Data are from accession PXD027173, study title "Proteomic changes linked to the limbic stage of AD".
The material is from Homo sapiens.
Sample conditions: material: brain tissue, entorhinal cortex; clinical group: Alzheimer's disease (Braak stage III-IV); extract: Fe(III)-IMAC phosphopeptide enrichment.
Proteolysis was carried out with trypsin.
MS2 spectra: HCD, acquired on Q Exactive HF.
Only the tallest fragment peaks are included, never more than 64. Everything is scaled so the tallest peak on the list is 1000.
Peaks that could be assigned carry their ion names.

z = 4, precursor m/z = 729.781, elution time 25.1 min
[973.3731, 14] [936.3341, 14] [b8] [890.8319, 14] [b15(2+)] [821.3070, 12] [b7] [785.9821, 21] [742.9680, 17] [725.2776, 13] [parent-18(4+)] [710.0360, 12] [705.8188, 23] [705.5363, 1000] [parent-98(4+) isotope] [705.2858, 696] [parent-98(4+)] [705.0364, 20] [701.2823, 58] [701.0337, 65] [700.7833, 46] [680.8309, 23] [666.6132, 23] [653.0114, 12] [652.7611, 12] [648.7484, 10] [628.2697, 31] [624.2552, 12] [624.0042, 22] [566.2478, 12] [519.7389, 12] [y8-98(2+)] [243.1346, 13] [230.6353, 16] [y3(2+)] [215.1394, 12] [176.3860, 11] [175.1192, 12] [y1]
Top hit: (pyro)-QVDHENDDADREDEEHS(ph)QEDRER
Confidence: toss-up, 60%